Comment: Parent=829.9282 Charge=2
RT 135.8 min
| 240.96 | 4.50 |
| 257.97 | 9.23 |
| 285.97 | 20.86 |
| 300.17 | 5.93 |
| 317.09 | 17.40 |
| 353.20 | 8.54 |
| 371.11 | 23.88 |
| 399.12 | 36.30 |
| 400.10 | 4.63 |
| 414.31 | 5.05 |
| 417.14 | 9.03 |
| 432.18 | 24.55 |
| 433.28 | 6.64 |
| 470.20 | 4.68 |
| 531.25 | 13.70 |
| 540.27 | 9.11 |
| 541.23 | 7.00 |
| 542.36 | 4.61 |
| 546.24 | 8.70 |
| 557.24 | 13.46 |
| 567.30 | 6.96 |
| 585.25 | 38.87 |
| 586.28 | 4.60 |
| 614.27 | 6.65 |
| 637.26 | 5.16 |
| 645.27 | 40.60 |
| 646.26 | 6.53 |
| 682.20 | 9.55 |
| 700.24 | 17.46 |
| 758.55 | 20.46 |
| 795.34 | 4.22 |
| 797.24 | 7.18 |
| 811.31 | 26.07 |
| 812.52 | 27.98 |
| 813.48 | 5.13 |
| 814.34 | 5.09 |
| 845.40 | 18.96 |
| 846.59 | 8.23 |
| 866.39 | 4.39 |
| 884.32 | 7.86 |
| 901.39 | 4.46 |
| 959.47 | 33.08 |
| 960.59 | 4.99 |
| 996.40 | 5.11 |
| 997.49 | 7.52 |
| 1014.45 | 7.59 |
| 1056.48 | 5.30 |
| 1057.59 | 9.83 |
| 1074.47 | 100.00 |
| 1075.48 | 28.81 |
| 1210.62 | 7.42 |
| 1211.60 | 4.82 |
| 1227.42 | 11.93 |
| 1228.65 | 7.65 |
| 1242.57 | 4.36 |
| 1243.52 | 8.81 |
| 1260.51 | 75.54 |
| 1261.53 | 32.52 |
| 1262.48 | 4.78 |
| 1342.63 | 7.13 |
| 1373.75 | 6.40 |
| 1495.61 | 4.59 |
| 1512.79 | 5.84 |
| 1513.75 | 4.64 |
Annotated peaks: 257.97 a3, 285.97 b3, 300.17 y3-NH3, 317.09 y3, 371.11 a4, 399.12 b4, 400.10 b4 isotope, 432.18 y4, 433.28 y4 isotope, 531.25 y5, 557.24 a5, 567.30 b5-H2O, 585.25 b5, 586.28 b5 isotope, 645.27 y6, 646.26 y6 isotope, 682.20 b6-H2O, 700.24 b6, 758.55 y7, 797.24 b7-NH3, 814.34 b7, 845.40 y8, 846.59 y8 isotope, 884.32 b8-NH3, 901.39 b8, 959.47 y9, 960.59 y9 isotope, 996.40 b9-H2O, 997.49 b9-NH3, 1014.45 b9, 1056.48 y10-H2O, 1074.47 y10, 1075.48 y10 isotope, 1210.62 b11-NH3, 1211.60 b11-NH3 isotope, 1227.42 b11, 1242.57 y11-H2O, 1243.52 y11-NH3, 1260.51 y11, 1261.53 y11 isotope, 1342.63 b12, 1373.75 y12, 1495.61 b14-NH3, 1512.79 b14, 1513.75 b14 isotope
Plausible peptides:
#1 N[Deamidated]GLLWDNSLNVDGIK (probable)
PTMs: deamidation on N1
Molecular formula: C73H115N19O25
Theoretical neutral mass: 1657.8312 Da
Mass error: +6.4 ppm
Bonds covered: 11 of 14
Protein's organism: Escherichia coli

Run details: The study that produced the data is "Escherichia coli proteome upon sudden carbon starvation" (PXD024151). Taxonomy: Escherichia coli. The sample: material: cells. Digestion of the proteins employed trypsin. Instrument used: LTQ Orbitrap Elite. Fragmentation used: CID. Fragments were measured at unit resolution, so match them within 0.5 m/z.